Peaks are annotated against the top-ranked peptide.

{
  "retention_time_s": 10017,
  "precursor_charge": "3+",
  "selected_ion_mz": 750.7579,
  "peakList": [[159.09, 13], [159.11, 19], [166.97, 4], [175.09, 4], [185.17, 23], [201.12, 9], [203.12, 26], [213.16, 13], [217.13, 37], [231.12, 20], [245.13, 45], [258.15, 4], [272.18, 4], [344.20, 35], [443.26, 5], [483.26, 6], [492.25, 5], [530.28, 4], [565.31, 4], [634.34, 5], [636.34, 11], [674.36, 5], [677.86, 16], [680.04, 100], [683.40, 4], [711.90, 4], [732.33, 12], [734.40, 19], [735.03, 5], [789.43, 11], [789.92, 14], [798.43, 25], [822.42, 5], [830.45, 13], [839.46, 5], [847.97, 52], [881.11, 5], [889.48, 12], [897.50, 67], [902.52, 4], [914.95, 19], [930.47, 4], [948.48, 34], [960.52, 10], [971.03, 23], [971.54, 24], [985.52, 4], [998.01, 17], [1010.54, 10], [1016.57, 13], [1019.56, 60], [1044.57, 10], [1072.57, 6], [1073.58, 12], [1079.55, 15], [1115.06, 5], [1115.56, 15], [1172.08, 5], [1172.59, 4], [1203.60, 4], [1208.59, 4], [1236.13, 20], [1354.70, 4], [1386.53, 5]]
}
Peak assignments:
889.48	y7
960.52	y8 +A
1073.58	y9 +L
634.34	y11^2+ +GH
1354.70	y12 +S
677.86	y12^2+
734.40	y13^2+ +L
798.43	y14^2+ +Q
847.97	y15^2+ +V
897.50	y16^2+ +V
971.03	y17^2+ +F
1019.56	y18^2+ +P
680.04	y18^3+
213.16	b2 +LV
789.43	y14-H2O^2+
789.92	y14-NH3^2+
839.46	y15-NH3^2+
1010.54	y18-H2O^2+
185.17	a2
258.15	LSG internal
344.20	VPF internal
443.26	VPFV internal
Proposed peptides:
1. LVPFVVQLSGHLAQETERVK [high]
Chemical formula: C102H168N28O29 | Calculated monoisotopic mass: 2249.2532 Da | Matched intensity: 53% | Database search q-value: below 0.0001

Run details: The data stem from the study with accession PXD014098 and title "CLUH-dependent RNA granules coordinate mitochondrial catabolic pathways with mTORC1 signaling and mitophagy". Sample: Mus musculus. Sample conditions: material: primary hepatocytes; genotype: liver-specific Cluh knockout. Digest: trypsin. For these measurements the instrument was Q Exactive and fragmentation was done by HCD.